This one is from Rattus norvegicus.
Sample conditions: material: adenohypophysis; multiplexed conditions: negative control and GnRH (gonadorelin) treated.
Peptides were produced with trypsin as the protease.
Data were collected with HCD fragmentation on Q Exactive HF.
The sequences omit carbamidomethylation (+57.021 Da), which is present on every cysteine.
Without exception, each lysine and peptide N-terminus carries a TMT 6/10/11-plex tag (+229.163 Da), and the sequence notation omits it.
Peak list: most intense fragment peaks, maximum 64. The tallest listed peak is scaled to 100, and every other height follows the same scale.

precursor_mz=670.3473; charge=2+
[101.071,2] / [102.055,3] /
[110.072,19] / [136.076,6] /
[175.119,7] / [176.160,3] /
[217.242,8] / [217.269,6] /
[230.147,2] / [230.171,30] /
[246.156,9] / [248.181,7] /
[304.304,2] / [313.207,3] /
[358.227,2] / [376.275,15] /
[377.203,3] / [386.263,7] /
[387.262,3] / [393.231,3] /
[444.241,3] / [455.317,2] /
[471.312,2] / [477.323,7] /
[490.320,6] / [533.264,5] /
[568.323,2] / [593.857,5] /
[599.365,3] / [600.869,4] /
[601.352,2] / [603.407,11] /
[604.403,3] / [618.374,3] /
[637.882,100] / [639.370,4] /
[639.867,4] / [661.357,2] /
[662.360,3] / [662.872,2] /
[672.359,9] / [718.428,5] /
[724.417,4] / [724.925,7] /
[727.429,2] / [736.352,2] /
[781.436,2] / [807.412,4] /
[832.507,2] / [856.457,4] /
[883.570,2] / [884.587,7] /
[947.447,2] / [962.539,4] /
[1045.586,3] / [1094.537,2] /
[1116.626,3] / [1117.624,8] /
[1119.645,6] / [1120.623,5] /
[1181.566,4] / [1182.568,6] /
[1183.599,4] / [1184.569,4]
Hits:
  YWLDASEAR, probability 90%
Modified residues: only the fixed ones; Chemical formula: C58[13C]4H91N14[15N]O18; Calculated mass: 1338.6771 Da; Mass error: +2.2 ppm; Explained intensity: 17%; Bonds covered: 4 of 8; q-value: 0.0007; Protein: Nuclear receptor binding protein 2 (Nrbp2, D3ZA69); Taxon: Rattus norvegicus; Precursor neutral mass: 1338.680 Da
Matched peaks:
- 102.055: Imm-E
- 136.076: Imm-Y
- 175.119: y1
- 230.171: cleaved tag
- 246.156: y2
- 393.231: b1
- 533.264: y5
- 807.412: b4
- 947.447: y8
- 1094.537: b7
Another precursor seems to contribute: QLQQELQEYQNK [z=3] - y1 376.275, b2 471.312, b3 599.365, y3 618.374, b4 727.429, y4 781.436